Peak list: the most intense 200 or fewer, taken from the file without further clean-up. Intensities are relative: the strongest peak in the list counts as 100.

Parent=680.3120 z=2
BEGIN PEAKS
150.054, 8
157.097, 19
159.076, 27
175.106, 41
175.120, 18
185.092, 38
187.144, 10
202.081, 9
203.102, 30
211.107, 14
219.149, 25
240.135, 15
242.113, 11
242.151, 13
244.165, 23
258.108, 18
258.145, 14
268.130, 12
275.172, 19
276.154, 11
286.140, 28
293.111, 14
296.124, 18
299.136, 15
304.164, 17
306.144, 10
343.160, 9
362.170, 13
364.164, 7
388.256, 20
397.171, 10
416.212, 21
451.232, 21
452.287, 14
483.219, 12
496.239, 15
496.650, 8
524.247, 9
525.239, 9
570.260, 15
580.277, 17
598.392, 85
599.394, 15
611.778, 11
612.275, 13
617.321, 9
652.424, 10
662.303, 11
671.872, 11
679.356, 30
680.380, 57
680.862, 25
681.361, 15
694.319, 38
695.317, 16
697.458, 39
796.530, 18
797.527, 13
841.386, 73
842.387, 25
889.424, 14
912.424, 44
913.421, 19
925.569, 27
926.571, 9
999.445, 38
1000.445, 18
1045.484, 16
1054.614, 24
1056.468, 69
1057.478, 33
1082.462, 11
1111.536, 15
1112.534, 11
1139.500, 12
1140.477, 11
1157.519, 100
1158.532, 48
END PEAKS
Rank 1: TTTGSAFNEFER [0.99]
Precursor mass error: -0.6 ppm | Intensity explained: 48% | Backbone bonds with an ion: 9 of 11 | Source protein: Ferrochelatase (hemH, O67083) | Taxon: Aquifex aeolicus | Measured neutral mass: 1358.609 Da | Order not shown by the fragments: T3-G4
Annotation:
1157.519  y_10
841.386  y_6
1056.468  b_10
1158.532  y_10 isotope
912.424  y_7
175.106  a_2
999.445  y_8
694.319  y_5
185.092  b_2-H2O
1057.478  b_10 isotope
203.102  b_2
286.140  b_3-H2O
159.076  internal TG
842.387  y_6 isotope
451.232  y_3
913.421  y_7 isotope
1000.445  y_8 isotope
175.120  y_1
580.277  y_4
304.164  y_2
695.317  y_5 isotope
570.260  y_10-H2O++
1139.500  y_10-H2O
276.154  a_3
306.144  internal SAF
343.160  b_4-H2O

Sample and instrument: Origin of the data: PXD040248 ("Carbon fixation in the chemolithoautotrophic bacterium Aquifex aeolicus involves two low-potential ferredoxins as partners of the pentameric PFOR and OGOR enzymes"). The biological material was derived from Aquifex aeolicus. Enzymatic digestion was performed using trypsin. The spectra come from Q Exactive, and fragmentation was by HCD.